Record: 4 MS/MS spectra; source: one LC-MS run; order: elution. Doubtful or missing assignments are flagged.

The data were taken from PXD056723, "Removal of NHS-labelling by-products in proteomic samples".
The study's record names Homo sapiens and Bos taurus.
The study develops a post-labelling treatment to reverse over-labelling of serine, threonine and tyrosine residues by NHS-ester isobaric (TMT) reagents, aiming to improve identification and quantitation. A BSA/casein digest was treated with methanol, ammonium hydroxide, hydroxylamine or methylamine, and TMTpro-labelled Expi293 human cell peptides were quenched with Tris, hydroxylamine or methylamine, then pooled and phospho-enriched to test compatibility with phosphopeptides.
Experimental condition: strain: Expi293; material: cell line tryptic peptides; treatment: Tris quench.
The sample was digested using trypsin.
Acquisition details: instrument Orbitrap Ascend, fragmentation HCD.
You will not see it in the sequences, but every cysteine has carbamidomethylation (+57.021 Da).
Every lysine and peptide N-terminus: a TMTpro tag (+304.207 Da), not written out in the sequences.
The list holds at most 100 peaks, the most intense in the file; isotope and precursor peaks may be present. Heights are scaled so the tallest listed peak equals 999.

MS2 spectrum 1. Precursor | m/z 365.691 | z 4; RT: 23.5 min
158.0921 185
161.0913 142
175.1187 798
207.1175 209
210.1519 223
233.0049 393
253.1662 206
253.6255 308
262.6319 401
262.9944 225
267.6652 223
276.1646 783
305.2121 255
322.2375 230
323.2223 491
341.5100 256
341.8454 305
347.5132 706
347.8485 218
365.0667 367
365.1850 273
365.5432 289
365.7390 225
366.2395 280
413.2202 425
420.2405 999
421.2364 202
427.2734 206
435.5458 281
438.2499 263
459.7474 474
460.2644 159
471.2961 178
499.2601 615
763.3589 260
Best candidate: DLRNDEHTR (prob. 75%)
Precursor neutral mass: 1458.735 Da
Explained peaks: y1-NH3 (158.0921); y1 (175.1187); y3^2 (207.1175); y4-H2O^2 (262.6319); y2 (276.1646); whole tag (305.2121); y8^3 (347.5132); y8^3 isotope (347.8485); y3 (413.2202); b1 (420.2405); b5^2 (459.7474); int. LRND (499.2601)

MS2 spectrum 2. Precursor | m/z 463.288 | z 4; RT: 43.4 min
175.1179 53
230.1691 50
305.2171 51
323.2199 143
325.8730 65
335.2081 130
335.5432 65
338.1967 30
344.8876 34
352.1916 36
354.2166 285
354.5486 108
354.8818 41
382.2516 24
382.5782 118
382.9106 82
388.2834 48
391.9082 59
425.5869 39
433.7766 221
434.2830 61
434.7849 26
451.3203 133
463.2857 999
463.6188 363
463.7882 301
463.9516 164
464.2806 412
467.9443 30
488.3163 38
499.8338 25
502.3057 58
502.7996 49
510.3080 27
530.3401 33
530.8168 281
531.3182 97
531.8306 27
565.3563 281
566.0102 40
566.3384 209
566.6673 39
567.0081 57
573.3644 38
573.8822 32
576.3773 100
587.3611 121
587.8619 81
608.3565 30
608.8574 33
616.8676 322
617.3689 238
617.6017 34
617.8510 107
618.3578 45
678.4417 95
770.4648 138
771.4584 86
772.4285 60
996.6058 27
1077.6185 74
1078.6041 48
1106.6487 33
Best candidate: none found
Precursor neutral mass: 1849.123 Da

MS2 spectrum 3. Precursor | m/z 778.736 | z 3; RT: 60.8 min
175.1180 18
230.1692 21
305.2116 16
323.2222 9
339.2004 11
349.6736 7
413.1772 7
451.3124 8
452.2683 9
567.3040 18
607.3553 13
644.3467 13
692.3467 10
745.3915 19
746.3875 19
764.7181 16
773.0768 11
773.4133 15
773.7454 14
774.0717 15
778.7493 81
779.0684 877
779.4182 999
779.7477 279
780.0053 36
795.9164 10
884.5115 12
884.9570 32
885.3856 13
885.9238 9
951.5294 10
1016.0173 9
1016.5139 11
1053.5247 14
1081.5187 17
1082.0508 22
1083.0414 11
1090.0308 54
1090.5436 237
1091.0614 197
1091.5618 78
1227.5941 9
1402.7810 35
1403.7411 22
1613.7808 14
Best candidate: no confident match
Precursor neutral mass: 2333.186 Da

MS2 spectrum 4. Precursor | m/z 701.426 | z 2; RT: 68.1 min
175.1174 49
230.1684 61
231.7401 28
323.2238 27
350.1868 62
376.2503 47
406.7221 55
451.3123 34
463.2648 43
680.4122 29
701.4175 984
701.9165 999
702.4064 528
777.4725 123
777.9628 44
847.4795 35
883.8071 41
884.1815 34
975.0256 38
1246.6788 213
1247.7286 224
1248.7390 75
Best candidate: no confident match
Precursor neutral mass: 1400.837 Da